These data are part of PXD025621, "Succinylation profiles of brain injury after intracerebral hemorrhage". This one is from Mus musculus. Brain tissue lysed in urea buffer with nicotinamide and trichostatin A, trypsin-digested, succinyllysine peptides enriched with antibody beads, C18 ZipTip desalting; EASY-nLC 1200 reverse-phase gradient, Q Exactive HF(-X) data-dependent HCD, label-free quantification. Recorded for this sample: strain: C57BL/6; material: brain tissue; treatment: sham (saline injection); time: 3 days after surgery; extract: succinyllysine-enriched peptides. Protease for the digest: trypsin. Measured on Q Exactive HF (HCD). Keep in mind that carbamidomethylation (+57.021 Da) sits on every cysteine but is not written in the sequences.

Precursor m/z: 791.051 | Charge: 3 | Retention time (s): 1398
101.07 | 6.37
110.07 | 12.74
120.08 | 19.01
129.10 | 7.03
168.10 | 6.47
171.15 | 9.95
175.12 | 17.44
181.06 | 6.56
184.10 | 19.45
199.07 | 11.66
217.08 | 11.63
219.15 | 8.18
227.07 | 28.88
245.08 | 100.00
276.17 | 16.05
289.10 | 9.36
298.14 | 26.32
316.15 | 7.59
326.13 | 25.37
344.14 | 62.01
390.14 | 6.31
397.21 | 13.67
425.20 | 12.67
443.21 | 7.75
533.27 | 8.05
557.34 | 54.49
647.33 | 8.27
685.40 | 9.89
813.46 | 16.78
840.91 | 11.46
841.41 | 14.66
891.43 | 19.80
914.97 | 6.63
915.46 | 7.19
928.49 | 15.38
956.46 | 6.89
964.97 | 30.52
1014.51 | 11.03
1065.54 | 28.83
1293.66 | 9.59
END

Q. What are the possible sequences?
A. EDVVFTCQVK[Succinyl]HDQQPAITR
How sure: very high

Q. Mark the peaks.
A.
101.07  immonium Q
110.07  immonium H
120.08  immonium F
175.12  y1
217.08  a2
227.07  b2-H2O
245.08  b2
276.17  y2
289.10  internal-CQ
316.15  a3
326.13  b3-H2O
344.14  b3
390.14  internal-TCQ
425.20  b4-H2O
443.21  b4
533.27  y9 2+
557.34  y5
647.33  y10 2+
685.40  y6
813.46  y7
840.91  y13 2+
841.41  y13 2+ isotope
891.43  y14 2+
928.49  y8
956.46  y15-NH3 2+
964.97  y15 2+
1014.51  y16 2+
1065.54  y9
1293.66  y10

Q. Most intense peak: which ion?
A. m/z 245.08: b2, the first 2 residues (ED), charge 1+.

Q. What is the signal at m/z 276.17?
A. m/z 276.17, ion y2, the last 2 residues (TR), charge 1+.

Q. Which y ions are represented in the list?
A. y1, y2, y5, y6, y7, y8, y9, y10, y13, y14, y15 and y16.

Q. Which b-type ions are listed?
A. b2, b3 and b4.